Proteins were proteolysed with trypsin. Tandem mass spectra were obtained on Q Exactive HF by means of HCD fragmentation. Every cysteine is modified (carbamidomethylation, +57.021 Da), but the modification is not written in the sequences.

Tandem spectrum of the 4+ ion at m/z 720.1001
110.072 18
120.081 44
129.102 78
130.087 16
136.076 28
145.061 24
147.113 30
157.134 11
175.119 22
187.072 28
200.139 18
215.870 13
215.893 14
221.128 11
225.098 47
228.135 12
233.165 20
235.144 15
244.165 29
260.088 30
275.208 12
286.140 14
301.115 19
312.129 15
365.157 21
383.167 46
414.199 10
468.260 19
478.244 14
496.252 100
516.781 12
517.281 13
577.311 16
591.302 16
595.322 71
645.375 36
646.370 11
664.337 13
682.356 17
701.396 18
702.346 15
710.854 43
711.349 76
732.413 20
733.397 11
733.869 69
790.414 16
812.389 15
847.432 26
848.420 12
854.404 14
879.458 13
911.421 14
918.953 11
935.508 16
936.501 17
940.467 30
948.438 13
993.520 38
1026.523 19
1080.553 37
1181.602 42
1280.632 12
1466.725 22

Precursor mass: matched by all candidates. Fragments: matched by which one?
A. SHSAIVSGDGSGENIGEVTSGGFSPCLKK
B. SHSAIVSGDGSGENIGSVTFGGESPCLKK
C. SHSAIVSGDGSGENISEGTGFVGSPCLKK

A = SHSAIVSGDGSGENIGEVTSGGFSPCLKK. In terms of matched b and y ions, the counts are 22 for A, 17 for B and 17 for C.

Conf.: 99%
Peak labels:
ion	m/z
y_1	147.113
y_2	275.208
y_5	645.375
y_6	732.413
y_8	936.501
y_9	993.520
y_10	1080.553
y_11	1181.602
y_11++	591.302
y_14	1466.725
y_14++	733.869
y_15++	790.414
y_16++	847.432
y_18++	940.467
b_2	225.098
b_3	312.129
b_4	383.167
b_5	496.252
b_6	595.322
b_7	682.356
b_9	854.404
b_10	911.421
y_1-H2O	129.102
y_1-NH3	130.087
b_4-H2O	365.157
b_5-H2O	478.244
b_6-H2O	577.311
b_7-H2O	664.337
a_5	468.260
SG internal	145.061
GE internal	187.072
NI-CO internal	200.139
NI internal	228.135
SGD internal	260.088
GEV internal	286.140
GEN internal	301.115
GENI internal	414.199
H immonium	110.072
F immonium	120.081